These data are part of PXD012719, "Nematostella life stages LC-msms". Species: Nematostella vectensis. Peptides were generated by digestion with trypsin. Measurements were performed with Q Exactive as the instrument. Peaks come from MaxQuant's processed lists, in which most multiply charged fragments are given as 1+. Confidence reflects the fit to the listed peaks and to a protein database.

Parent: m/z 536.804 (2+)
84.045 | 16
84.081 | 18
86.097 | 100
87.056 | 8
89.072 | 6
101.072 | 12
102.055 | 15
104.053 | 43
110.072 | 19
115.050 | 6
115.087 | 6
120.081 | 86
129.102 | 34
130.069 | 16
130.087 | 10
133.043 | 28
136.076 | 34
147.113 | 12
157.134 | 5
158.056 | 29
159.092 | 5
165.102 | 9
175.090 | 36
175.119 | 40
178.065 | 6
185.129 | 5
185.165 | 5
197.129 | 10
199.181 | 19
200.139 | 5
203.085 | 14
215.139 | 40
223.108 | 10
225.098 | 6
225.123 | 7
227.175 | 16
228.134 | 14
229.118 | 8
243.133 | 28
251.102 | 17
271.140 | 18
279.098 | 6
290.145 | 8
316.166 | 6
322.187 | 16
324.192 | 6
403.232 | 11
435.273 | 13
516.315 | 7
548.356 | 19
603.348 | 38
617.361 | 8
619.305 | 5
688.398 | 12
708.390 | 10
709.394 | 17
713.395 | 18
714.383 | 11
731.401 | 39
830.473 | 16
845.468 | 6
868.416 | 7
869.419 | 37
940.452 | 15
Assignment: ELVQSLIDR
Conf.: 0.99
PTMs: none; Explained intensity: 36%; Bonds covered: 7 of 8; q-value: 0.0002; Protein match: Nitric oxide synthase (NEMVEDRAFT_v1g110599, A7SA75); Protein's organism: Nematostella vectensis; Stretches of unproven order: E1-L2
Identified fragments: 86.097: immonium L/I | 215.139: a2 | 175.119: y1 | 731.401: y6 | 603.348: y5 | 243.133: b2 | 713.395: y6-H2O | 830.473: y7 | 84.045: immonium E-H2O | 102.055: a1 | 101.072: immonium Q | 403.232: y3 | 714.383: y6-NH3 | 290.145: y2 | 225.123: b2-H2O | 516.315: y4 | 324.192: b3-H2O